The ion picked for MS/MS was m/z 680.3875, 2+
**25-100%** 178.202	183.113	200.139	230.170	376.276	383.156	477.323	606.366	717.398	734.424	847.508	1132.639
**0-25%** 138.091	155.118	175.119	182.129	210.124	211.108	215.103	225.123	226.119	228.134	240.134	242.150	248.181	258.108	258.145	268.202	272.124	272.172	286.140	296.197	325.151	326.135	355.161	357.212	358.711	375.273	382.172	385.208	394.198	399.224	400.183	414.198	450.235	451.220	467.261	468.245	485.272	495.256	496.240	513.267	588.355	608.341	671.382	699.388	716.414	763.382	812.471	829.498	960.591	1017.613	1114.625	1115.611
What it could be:
  QVDGLIQETK(+229.16), probability 0.99
Theoretical neutral mass: 1358.7608 Da
Precursor error: -0.3 ppm
Intensity explained: 77%
Backbone bonds with an ion: 8 of 9
Source protein: WASH complex subunit 2 (Washc2, Q6PGL7)
Residues: 63-72
Peak annotations: 734.424 y4; 847.508 y5; 606.366 y3; 477.323 y2; 383.156 b4-NH3; 717.398 y4-NH3; 376.276 y1; 230.170 whole tag; 1132.639 y8; 200.139 a2; 211.108 b2-NH3; 716.414 y4-H2O; 326.135 b3-NH3; 1017.613 y7; 286.140 DGL internal; 382.172 b4-H2O; 495.256 b5-H2O; 325.151 b3-H2O; 228.134 b2; 210.124 b2-H2O; 671.382 precursor-H2O++; 588.355 y3-H2O; 960.591 y6; 242.150 IQ internal; 485.272 a5; 272.124 VDG internal; 400.183 b4; 496.240 b5-NH3; 513.267 b5; 829.498 y5-H2O; 608.341 b6-H2O; 258.108 QE internal; 1114.625 y8-H2O; 385.208 VDGL internal; 1115.611 y8-NH3; 215.103 VD internal; 399.224 DGLI internal

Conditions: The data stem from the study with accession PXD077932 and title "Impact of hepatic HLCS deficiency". Sample: Mus musculus. Experimental condition: run type: fraction series; material: liver; genotype: Hlcs floxed; time: 24 h fasted; tmt mix: eGFP-injected control and iCre-injected Hlcs liver knockout; fraction: 10. Digestion of the proteins employed trypsin. Instrument used: Orbitrap Fusion Lumos. Fragmentation used: HCD.